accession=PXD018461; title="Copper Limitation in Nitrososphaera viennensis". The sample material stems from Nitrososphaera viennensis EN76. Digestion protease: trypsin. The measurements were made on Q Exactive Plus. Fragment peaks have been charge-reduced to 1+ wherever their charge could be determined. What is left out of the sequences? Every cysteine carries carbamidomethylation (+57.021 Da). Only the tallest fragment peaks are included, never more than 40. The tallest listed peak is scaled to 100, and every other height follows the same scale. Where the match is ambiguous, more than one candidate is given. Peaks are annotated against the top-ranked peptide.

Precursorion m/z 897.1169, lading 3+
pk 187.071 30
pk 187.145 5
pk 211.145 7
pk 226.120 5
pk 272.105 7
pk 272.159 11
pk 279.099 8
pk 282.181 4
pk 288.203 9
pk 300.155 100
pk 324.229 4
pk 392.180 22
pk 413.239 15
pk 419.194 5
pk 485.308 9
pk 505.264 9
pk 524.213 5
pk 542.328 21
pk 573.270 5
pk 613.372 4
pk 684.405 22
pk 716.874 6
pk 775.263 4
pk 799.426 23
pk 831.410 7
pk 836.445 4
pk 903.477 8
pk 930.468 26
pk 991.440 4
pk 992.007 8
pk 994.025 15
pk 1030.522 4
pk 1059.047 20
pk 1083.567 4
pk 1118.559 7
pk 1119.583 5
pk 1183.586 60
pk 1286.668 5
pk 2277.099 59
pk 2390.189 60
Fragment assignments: 485.308 -> y4 | 542.328 -> y5 +G | 613.372 -> y6 +A | 684.405 -> y7 +A | 799.426 -> y8 +D | 930.468 -> y9 +M | 1286.668 -> y12 +KEV | 1059.047 -> y19++ | 2277.099 -> y20 +C | 2390.189 -> y21 +L | 187.071 -> b2 +DA | 300.155 -> b3 +I | 413.239 -> b4 +L | 573.270 -> b5 +C | 272.159 -> a3 | 226.120 -> internal PQ
Likeliest peptide: DAILCMLSDRIDKEVMDAAGPQLK (prob. 0.90)
Monoisotopic mass: 2688.3285 Da
Source protein: Glyoxylate reductase (gyaR, A0A060HI62)
Taxon: Nitrososphaera viennensis
Order not fixed by the main ion series: D1-A2, M6-D12, K13-V15, P21-K24